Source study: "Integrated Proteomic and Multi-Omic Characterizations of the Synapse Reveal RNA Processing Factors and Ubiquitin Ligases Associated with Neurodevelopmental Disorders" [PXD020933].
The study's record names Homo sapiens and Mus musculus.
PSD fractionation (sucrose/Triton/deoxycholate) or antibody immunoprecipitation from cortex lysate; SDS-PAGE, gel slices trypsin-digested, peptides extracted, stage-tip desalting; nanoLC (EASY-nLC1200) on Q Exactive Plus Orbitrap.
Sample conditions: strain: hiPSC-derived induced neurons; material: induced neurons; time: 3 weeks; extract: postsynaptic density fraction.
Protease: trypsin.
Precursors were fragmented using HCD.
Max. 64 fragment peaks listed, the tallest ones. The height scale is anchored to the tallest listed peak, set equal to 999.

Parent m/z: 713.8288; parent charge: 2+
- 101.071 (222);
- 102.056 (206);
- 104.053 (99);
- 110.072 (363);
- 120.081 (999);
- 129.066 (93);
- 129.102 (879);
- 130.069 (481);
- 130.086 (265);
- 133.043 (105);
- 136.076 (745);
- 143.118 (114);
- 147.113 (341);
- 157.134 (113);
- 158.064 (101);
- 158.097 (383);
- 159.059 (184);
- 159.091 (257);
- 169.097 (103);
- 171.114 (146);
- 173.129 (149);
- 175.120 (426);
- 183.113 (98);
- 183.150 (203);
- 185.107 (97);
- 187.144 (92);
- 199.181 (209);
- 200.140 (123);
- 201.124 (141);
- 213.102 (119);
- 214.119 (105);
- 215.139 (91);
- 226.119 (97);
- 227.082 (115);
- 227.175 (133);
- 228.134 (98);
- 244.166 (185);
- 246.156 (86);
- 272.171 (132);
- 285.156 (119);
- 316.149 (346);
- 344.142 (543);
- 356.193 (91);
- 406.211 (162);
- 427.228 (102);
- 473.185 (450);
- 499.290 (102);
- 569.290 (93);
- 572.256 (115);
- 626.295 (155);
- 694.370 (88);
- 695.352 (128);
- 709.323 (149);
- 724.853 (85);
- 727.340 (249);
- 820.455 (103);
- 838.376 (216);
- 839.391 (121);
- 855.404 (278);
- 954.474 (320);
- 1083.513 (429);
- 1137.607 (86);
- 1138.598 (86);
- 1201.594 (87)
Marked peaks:
129.10,y1-H2O
136.08,Imm-Y
344.14,b2
130.07,a1
473.19,b3
1083.51,y9
316.15,a2
147.11,y1
954.47,y8
855.40,y7
130.09,y1-NH3
159.09,Imm-W
727.34,y6
101.07,Imm-Q
838.38,y7-NH3
102.06,Imm-E
406.21,y3
626.30,y5
200.14,VQ-CO internal
572.26,b4
133.04,Imm-C(cam)
158.06,b1
104.05,Imm-M
228.13,VQ internal
Peptide: [Delta:H(2)C(2)]-MWEVQTGYC[Carbamidomethyl]VK, 85%
Calculated monoisotopic mass: 1425.6421 Da
Precursor error: +0.7 ppm